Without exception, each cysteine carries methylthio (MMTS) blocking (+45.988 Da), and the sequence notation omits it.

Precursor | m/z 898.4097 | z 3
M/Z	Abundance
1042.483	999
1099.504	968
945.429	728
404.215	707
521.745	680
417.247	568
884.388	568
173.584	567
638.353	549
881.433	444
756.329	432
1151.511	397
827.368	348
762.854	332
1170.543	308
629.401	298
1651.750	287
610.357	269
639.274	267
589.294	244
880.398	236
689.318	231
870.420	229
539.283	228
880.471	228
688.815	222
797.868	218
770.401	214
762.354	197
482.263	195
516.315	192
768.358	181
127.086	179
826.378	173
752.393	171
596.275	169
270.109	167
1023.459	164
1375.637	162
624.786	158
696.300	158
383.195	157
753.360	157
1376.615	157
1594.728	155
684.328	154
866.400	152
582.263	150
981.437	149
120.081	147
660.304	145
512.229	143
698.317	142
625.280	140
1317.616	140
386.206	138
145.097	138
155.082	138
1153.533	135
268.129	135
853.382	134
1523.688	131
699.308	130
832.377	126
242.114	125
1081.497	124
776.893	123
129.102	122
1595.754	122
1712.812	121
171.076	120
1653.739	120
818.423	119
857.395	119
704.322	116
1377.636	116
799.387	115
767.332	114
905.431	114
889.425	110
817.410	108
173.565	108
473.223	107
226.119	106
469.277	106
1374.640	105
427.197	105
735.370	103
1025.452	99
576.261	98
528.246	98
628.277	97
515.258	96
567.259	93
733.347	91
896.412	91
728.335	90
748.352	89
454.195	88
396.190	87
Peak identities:
1042.483 → y11
521.745 → y11++
1099.504 → y12
1170.543 → y13
1317.616 → y14
1374.640 → y15
905.431 → y20++
242.114 → b3
756.329 → b8
827.368 → b9
884.388 → b10
981.437 → b11
1151.511 → b13
576.261 → b13++
624.786 → b14++
660.304 → b15++
1376.615 → b16
688.815 → b16++
1523.688 → b17
762.354 → b17++
1594.728 → b18
797.868 → b18++
1651.750 → b19
826.378 → b19++
129.102 → y1-H2O
1025.452 → y11-NH3
1081.497 → y12-H2O
762.854 → y17-H2O++
567.259 → b13-H2O++
728.335 → a8
226.119 → internal-AGP
268.129 → internal-GPP[Oxidation]
396.190 → internal-P[Oxidation]GPAG
120.081 → F immonium
689.318 → b16++ isotope
1375.637 → y15 isotope
Matches:
#1 GAP[Oxidation]GDRGEAGPP[Oxidation]GPAGFAGP[Oxidation]P[Oxidation]GADGQP[Oxidation]GAK [0.35]
Measured neutral mass: 2692.207 Da

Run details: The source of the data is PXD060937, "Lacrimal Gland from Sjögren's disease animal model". The biological source of the sample is Mus musculus. Lacrimal glands lysed in 8 M urea buffer, sonicated; 200 µg protein digested with trypsin/Lys-C on S-Trap; nanoLC (C18, 120 min gradient) on Orbitrap Fusion, DDA top-20 HCD, label-free quantitation. Experimental condition: material: lacrimal gland; strain: BALB/c; health: healthy control; time: 38 weeks of age; extract: urea lysate, S-Trap tryptic digest. Proteolysis was carried out with trypsin. The measurements used Orbitrap Fusion ETD as the mass spectrometer and HCD for fragmentation.